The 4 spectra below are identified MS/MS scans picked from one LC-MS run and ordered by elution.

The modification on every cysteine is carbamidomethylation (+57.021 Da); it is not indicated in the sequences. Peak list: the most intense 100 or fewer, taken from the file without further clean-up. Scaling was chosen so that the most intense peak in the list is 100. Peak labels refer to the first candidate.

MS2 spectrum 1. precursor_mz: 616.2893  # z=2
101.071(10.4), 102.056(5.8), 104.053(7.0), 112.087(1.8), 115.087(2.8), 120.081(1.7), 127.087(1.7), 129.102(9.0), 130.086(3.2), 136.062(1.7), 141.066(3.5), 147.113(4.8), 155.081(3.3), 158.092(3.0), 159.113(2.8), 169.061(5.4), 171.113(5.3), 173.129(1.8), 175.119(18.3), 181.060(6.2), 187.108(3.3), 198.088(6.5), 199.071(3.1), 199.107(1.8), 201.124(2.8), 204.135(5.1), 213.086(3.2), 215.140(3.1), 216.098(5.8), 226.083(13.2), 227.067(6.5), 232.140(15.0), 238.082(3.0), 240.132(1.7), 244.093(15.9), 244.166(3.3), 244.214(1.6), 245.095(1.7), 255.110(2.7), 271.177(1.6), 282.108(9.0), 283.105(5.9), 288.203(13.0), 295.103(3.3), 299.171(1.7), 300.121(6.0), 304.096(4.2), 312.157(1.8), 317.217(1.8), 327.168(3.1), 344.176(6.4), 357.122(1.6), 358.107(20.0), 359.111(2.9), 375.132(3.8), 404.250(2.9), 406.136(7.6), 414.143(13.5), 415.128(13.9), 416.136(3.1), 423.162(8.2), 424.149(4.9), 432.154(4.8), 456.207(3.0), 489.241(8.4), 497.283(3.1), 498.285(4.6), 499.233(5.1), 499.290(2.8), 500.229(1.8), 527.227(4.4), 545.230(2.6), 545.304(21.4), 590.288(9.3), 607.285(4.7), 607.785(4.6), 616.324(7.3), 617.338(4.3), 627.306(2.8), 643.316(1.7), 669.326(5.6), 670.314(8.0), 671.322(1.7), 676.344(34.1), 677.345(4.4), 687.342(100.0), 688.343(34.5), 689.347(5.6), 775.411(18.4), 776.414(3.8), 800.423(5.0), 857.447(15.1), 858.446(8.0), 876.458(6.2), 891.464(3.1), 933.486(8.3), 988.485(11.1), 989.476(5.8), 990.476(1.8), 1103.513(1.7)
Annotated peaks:
y1 +R	175.119
y2 +G	232.140
y5 +GAE	489.241
y6 +T	590.288
y7 +P	687.342
y7++	344.176
y8 +L	800.423
y9 +G	857.447
y10 +M	988.485
y11 +D	1103.513
b2 +QD	244.093
b3 +M	375.132
b4 +G	432.154
y1-NH3	158.092
y7-H2O	669.326
y7-NH3	670.314
b2-H2O	226.083
b2-NH3	227.067
b3-H2O	357.122
b3-NH3	358.107
b4-H2O	414.143
b4-NH3	415.128
b5-H2O	527.227
a1	101.071
a2	216.098
parent-H2O++	607.285
int. GL	171.113
int. PT	199.107
int. DMG	304.096
int. PTGA	327.168
int. PTGAE	456.207
immonium E	102.056
immonium M	104.053
immonium R-NH3	112.087
b2 isotope	245.095
b3-NH3 isotope	359.111
parent-H2O++ isotope	607.785
y7-NH3 isotope	671.322
y7 isotope	688.343
y7 2nd isotope	689.347
y9 isotope	858.446
Top candidate: QDMGLPTGAEGR
Conf.: 0.99
Next best: none in contention
PTMs: none
Calculated mass: 1230.5663 Da
Bonds covered: 9 of 11
Protein's organism: Homo sapiens

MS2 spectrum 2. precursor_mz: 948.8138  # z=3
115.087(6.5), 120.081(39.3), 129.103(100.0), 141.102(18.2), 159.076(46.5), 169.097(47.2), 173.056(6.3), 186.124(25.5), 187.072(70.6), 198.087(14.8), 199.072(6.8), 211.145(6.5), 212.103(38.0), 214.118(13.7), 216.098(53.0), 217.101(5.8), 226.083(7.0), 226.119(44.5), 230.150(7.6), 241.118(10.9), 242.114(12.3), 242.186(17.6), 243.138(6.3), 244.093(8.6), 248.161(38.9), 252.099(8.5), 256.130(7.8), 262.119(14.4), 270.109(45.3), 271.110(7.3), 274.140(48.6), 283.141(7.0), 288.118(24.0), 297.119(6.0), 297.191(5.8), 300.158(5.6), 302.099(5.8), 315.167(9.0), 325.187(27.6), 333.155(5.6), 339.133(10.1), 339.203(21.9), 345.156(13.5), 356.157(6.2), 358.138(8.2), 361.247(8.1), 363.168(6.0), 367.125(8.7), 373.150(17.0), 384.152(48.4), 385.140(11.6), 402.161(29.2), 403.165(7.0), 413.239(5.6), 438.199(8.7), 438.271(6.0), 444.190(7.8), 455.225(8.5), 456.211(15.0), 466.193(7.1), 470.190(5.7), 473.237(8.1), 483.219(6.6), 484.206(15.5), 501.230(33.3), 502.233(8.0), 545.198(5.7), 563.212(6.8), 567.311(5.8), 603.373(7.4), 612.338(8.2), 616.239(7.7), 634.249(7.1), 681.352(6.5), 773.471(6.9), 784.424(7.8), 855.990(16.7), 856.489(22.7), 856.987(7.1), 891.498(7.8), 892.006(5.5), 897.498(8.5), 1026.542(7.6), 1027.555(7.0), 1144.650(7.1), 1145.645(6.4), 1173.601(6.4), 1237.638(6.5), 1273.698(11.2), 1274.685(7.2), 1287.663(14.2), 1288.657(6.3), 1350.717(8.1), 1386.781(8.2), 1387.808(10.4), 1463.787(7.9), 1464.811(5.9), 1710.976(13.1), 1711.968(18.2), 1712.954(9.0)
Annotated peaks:
y2 +KT	248.161
y3 +L	361.247
y5 +EL	603.373
y7 +GL	773.471
y10 +NKE	1144.650
y11 +E	1273.698
y12 +L	1386.781
y15 +PNI	1710.976
y15++	855.990
y16++ +A	891.498
b2 +DA	187.072
b3 +T	288.118
b4 +N	402.161
b5 +V	501.230
y2-H2O	230.150
b3-H2O	270.109
b4-H2O	384.152
b4-NH3	385.140
b5-H2O	483.219
b5-NH3	484.206
a2	159.076
a5	473.237
int. EGG-H2O	226.083
int. EGG	244.093
int. GGF	262.119
int. APN	283.141
int. EGL	300.158
int. GDE	302.099
int. TNV	315.167
int. PNI	325.187
int. GGFA	333.155
int. GLEL	413.239
int. PNIL	438.271
int. PNILE	567.311
int. PNILEN	681.352
immonium F	120.081
b3-H2O isotope	271.110
b4 isotope	403.165
b5 isotope	502.233
y15++ isotope	856.489
y15++ 2nd isotope	856.987
y16++ isotope	892.006
y10 isotope	1145.645
y15 isotope	1711.968
Top candidate: DATNVGDEGGFAPNILENKEGLELLKT
Conf.: 0.99
Next best: none in contention
PTMs: none
Calculated mass: 2843.4189 Da
Bonds covered: 13 of 26
Protein's organism: Homo sapiens

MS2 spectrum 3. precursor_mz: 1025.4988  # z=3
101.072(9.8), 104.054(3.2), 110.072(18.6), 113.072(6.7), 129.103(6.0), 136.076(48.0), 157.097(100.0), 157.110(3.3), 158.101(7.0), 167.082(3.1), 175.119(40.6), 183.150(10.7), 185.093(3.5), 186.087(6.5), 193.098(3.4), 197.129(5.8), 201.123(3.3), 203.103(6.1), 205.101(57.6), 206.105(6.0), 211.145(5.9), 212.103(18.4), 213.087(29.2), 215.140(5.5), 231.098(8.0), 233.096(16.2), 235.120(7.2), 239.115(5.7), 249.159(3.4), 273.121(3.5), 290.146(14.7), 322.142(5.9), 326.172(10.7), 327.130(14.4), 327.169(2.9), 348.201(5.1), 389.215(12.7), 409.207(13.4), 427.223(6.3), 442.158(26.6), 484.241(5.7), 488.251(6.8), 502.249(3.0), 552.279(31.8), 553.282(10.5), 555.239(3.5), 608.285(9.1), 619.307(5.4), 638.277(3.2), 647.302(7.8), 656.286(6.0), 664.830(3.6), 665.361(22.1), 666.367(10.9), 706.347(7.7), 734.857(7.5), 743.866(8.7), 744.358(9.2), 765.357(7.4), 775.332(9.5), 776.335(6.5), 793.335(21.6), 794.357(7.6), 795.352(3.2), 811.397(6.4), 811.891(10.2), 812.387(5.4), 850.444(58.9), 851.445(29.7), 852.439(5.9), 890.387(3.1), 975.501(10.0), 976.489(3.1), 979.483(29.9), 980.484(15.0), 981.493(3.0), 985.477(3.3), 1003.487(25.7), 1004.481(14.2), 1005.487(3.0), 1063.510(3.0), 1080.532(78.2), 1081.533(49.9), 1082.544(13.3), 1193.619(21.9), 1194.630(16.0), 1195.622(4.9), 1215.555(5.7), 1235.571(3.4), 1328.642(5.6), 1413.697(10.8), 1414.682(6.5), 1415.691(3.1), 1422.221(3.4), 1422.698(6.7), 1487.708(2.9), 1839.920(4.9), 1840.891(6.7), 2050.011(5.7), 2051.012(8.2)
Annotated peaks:
y1 +R	175.119
y2 +D	290.146
y3 +V	389.215
y4 +Y	552.279
y5 +I	665.361
y7 +GQ	850.444
y8 +E	979.483
y9 +T	1080.532
y10 +I	1193.619
y12 +GY	1413.697
y16	1839.920
b2 +TM	233.096
b11	1235.571
y1-H2O	157.110
y2-NH3	273.121
y9-NH3	1063.510
a2	205.101
int. PI-CO	183.150
int. PD-CO	185.093
int. GQ	186.087
int. IT-H2O	197.129
int. TE-CO	203.103
int. PI	211.145
int. PN	212.103
int. PD	213.087
int. IT	215.140
int. TE	231.098
int. HP	235.120
int. TH	239.115
int. TGY	322.142
int. IPD	326.172
int. PND	327.130
int. HPI	348.201
int. PNDD	442.158
int. PDLTG	484.241
int. PNDDI	555.239
int. PDLTGY	647.302
int. PNDDIT	656.286
immonium Q	101.072
immonium M	104.054
immonium H	110.072
immonium Y	136.076
a2 isotope	206.105
y4 isotope	553.282
y5 isotope	666.367
y7 isotope	851.445
y8 isotope	980.484
y8 2nd isotope	981.493
y9 isotope	1081.533
y9 2nd isotope	1082.544
y10 isotope	1194.630
y10 2nd isotope	1195.622
Top candidate: TMPNDDITHPIPDLTGYITEGQIYVDR
Conf.: 0.99
Next best: none in contention
PTMs: none
Calculated mass: 3073.4703 Da
Bonds covered: 12 of 26
Protein's organism: Homo sapiens

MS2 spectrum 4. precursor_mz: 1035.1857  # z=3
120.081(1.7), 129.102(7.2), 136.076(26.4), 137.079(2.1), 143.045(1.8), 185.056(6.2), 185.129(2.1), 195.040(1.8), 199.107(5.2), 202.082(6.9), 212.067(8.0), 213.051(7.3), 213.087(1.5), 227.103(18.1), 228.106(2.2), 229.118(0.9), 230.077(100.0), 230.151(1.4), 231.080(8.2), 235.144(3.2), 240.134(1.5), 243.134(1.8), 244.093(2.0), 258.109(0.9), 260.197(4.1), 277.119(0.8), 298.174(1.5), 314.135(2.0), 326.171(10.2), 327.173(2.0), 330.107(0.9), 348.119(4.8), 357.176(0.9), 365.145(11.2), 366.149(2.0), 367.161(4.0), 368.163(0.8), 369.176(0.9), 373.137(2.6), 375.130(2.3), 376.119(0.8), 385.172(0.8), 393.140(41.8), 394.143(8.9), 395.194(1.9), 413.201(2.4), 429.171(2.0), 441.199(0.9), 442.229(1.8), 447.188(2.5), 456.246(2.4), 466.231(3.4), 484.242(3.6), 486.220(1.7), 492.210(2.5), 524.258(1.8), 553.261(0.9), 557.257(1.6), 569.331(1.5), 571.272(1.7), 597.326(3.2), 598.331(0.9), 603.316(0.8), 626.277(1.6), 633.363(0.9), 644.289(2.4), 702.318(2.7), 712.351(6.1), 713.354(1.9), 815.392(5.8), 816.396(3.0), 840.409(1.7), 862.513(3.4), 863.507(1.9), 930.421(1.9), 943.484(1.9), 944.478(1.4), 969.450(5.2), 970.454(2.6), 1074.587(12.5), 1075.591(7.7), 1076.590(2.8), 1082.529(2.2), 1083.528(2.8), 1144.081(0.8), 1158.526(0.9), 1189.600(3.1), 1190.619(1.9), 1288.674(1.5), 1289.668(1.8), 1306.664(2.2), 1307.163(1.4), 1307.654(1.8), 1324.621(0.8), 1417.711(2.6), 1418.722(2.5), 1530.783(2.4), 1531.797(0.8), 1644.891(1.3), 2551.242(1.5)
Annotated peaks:
y2 +KL	260.197
y5 +EML	633.363
y7 +TK	862.513
y9 +PD	1074.587
y10 +D	1189.600
y11 +V	1288.674
y12 +E	1417.711
y13 +I	1530.783
y20++	1144.081
y23++ +PEV	1306.664
b2 +DN	230.077
b3 +Y	393.140
b4 +V	492.210
b2-H2O	212.067
b2-NH3	213.051
b3-H2O	375.130
b3-NH3	376.119
a2	202.082
a3	365.145
int. AL	185.129
int. PE-CO	199.107
int. DP	213.087
int. PE	227.103
int. EV	229.118
int. TK	230.151
int. EI	243.134
int. DQ	244.093
int. QE	258.109
int. PDT	314.135
int. VPE	326.171
int. LDQ	357.176
int. DQE	373.137
int. PEVS	413.201
int. EVDP	441.199
int. PDTK	442.229
int. PEVSA	484.242
int. LDQE	486.220
int. PDTKE	571.272
int. PEVSAL	597.326
immonium Y	136.076
immonium Y isotope	137.079
int. PE isotope	228.106
b2 isotope	231.080
int. VPE isotope	327.173
a3 isotope	366.149
b3 isotope	394.143
int. PEVSAL isotope	598.331
y9 isotope	1075.591
y9 2nd isotope	1076.590
y11 isotope	1289.668
y23++ isotope	1307.163
y23++ 2nd isotope	1307.654
y12 isotope	1418.722
y13 isotope	1531.797
Top candidate: DNYVPEVSALDQEIIEVDPDTKEMLKL
Conf.: 0.90
Next best: none in contention
PTMs: none
Calculated mass: 3102.5319 Da
Bonds covered: 12 of 26
Protein's organism: Homo sapiens

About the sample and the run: Biological source: Homo sapiens. Sample conditions: material: primary macrophages; treatment: uninfected; time: 6 h; extract: phosphopeptide enrichment (iron affinity); method: Q Exactive positive DDA top10 HCD, 110 min gradient. Precursors were fragmented using HCD.